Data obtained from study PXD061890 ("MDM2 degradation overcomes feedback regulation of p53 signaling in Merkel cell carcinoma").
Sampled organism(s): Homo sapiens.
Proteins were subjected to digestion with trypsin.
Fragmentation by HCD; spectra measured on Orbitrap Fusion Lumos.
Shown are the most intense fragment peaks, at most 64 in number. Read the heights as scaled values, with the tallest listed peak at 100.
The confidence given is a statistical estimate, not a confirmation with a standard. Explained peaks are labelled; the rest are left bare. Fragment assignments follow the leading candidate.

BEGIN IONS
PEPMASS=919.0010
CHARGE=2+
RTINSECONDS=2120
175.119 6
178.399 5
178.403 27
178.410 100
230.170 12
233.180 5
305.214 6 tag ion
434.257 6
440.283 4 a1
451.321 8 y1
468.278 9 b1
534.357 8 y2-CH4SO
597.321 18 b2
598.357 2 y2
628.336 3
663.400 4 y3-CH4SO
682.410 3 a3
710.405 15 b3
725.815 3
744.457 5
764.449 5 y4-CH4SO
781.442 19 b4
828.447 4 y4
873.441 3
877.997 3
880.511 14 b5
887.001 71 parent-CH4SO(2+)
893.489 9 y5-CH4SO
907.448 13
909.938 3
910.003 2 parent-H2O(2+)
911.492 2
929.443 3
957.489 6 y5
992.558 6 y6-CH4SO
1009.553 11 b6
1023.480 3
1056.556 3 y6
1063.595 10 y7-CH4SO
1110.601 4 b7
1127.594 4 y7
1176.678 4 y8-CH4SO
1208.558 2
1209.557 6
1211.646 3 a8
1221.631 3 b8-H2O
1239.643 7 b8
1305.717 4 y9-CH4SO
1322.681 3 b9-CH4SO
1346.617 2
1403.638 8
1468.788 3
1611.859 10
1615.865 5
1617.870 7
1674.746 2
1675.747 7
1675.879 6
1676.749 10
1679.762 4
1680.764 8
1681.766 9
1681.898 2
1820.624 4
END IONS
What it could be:
#1 [+304.2071]-YEIAVETEM[+15.9949]K[+304.2071] (confidence 99%)
Mods: a TMTpro tag on the N-terminus, oxidation on M9 and a TMTpro tag on K10; Chemical formula: C69[13C]14H135N13[15N]4O26S; Cleavages seen: 9 of 9; From protein: Replication factor C subunit 1 (RFC1, P35251); Residues: 489-498; Measured neutral mass: 1835.987 Da; Residues whose order the peaks leave open: none